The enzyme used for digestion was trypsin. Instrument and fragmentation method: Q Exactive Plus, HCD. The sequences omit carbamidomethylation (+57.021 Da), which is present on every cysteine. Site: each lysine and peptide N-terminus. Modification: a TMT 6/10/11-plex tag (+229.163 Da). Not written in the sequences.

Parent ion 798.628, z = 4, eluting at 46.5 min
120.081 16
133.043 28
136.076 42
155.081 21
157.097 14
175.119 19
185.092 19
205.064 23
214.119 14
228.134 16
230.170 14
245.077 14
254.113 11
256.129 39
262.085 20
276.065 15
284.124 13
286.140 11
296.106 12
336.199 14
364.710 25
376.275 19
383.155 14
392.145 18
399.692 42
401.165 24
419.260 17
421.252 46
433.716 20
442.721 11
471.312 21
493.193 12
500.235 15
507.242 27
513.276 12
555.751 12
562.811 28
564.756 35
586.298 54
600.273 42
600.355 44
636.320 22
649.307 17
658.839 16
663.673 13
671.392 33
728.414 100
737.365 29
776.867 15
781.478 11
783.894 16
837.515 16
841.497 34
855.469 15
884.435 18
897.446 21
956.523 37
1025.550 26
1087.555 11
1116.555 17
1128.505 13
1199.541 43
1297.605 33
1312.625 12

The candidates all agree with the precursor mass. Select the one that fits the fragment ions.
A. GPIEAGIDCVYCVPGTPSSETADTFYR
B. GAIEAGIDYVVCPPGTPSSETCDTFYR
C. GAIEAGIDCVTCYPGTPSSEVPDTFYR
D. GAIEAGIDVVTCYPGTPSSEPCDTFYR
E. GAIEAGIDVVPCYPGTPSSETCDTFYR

Candidate C. Looking at matched b and y ions, we get 2 for A, 8 for B, 14 for C, 8 for D and 8 for E.

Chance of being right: 99%
Identified fragments: 728.414 -> b6 | 586.298 -> y4 | 600.355 -> b4 | 136.076 -> imm(Y) | 399.692 -> y6++ | 256.129 -> int PGT | 956.523 -> b8 | 841.497 -> b7 | 671.392 -> b5 | 1297.605 -> y11 | 133.043 -> imm(C(cam)) | 401.165 -> int PSSE | 897.446 -> y7 | 471.312 -> b3 | 175.119 -> y1 | 1116.555 -> b9 | 649.307 -> y11++ | 120.081 -> imm(F) | 776.867 -> y14++ | 500.235 -> int PSSEV | 230.170 -> intact tag | 286.140 -> int GID